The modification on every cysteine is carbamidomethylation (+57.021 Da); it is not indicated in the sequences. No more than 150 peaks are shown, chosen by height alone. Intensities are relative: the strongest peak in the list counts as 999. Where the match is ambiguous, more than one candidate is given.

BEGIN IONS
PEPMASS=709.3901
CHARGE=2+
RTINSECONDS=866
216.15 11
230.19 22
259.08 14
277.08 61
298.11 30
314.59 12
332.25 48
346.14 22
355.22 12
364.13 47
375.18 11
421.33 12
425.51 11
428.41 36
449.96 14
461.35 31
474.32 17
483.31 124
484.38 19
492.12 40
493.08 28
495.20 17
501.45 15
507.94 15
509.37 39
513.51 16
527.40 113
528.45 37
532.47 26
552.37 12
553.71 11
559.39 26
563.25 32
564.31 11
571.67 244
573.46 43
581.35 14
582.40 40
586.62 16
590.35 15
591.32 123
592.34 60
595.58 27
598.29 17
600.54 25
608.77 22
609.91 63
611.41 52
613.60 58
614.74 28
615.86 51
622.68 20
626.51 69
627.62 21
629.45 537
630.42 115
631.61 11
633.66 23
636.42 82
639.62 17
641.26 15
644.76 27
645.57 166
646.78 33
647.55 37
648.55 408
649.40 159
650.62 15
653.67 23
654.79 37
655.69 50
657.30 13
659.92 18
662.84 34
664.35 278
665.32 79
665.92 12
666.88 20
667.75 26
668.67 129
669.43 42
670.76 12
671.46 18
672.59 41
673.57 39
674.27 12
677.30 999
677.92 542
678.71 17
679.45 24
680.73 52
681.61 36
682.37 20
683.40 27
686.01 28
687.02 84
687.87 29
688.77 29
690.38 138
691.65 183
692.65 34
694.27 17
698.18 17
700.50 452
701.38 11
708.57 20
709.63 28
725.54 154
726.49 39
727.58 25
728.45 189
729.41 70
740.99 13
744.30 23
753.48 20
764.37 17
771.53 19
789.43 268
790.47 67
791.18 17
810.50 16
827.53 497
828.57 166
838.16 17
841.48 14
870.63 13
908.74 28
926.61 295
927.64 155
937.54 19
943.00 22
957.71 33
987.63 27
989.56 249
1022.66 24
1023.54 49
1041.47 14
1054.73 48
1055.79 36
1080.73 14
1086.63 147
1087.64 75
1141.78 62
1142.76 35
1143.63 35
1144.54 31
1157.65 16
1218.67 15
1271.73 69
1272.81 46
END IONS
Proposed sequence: M(ox)ESKVVVPAEGKK (firm, 99%)
Chemical formula: C61H108N16O20S
Calculated monoisotopic mass: 1416.7647 Da
Share of listed intensity explained: 40%
Bonds covered: 11 of 12
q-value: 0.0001
Measured neutral mass: 1416.766 Da
Stretches of unproven order: M1-E2
Fragment annotation:
332.25: y3
461.35: y4
532.47: y5
629.45: y6
728.45: y7
827.53: y8
926.61: y9
1054.73: y10
1141.78: y11
571.67: y11²⁺
277.08: b2
364.13: b3
591.32: b5
690.38: b6
789.43: b7
1086.63: b10
1143.63: b11
1271.73: b12
611.41: y6-H2O
346.14: b3-H2O
700.50: prec-H2O²⁺
592.34: b5 isotope
630.42: y6 isotope
729.41: y7 isotope
790.47: b7 isotope
828.57: y8 isotope
927.64: y9 isotope
1055.79: y10 isotope
1087.64: b10 isotope
1142.76: y11 isotope
1144.54: b11 isotope
1272.81: b12 isotope

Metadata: Protease for the digest: trypsin. Precursors were fragmented using CID; instrument: LTQ Orbitrap Elite. Fragments were measured at unit resolution, so match them within 0.5 m/z.